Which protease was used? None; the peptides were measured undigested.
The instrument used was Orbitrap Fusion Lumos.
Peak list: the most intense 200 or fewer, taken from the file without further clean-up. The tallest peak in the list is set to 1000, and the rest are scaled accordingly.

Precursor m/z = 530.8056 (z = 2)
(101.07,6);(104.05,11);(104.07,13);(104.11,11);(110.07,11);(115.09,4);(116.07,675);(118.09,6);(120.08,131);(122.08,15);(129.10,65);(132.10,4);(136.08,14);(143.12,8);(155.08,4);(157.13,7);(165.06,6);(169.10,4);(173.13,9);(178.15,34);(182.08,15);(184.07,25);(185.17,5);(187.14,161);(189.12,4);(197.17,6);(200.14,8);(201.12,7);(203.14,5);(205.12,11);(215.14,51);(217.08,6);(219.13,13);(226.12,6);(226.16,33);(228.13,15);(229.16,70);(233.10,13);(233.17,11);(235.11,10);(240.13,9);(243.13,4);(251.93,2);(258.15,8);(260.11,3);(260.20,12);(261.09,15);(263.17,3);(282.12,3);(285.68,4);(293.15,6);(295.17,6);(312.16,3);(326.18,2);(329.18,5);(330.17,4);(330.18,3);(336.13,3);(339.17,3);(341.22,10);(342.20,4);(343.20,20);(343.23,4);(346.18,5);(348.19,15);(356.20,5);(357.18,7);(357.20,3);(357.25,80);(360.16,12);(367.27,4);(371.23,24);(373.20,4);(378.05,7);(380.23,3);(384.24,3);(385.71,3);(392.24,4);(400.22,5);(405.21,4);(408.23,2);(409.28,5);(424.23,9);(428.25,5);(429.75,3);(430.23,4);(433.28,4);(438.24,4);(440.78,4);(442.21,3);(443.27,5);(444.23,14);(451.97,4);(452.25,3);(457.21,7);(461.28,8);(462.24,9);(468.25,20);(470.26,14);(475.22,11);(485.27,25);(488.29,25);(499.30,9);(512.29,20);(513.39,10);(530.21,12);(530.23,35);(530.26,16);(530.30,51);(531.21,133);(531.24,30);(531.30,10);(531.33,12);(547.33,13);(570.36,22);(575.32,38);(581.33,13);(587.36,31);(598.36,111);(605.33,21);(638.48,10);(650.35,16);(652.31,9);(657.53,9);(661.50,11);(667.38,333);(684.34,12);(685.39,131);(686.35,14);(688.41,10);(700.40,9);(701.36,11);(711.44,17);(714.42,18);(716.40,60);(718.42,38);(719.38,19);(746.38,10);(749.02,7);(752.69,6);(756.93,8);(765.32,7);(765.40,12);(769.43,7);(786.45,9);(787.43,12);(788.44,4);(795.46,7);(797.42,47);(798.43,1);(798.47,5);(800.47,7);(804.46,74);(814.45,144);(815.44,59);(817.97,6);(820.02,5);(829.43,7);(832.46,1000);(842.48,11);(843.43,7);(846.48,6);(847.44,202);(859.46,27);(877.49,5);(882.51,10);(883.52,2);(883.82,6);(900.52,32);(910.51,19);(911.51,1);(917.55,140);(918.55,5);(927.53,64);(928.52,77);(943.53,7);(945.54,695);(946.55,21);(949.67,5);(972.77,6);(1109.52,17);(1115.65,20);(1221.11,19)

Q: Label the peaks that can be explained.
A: y1+ +P at 116.07 | y2+ +I at 229.16 | b2+ +KE at 258.15 | b3+ +I at 371.23 | b4+ +N at 485.27 | b5+ +I at 598.36 | b6+ +S at 685.39 | b6++ at 343.20 | b7+ +F at 832.46 | b8+ +I at 945.54 | b2-H2O+ at 240.13 | b4-NH3+ at 468.25 | b5-NH3+ at 581.33 | b6-H2O+ at 667.38 | b7-H2O+ at 814.45 | b7-NH3+ at 815.44 | b8-H2O+ at 927.53 | b8-NH3+ at 928.52 | a3+ at 343.23 | a5+ at 570.36 | a7+ at 804.46 | a8+ at 917.55 | internal IS-CO at 173.13 | internal IN-CO at 200.14 | internal IS at 201.12 | internal EI-CO at 215.14 | internal IN at 228.13 | internal SF at 235.11 | internal EI at 243.13 | internal ISF-H2O at 330.18 | internal EIN-H2O at 339.17 | internal INI at 341.22 | internal ISF at 348.19 | internal EIN at 357.18 | internal INIS at 428.25 | internal ISFI at 461.28 | internal NISF at 462.24 | internal EINI at 470.26 | F immonium at 120.08 | a8+ M+1 at 918.55 | b8+ M+1 at 946.55

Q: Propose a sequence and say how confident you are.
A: {"KEINISFIP": "99%"}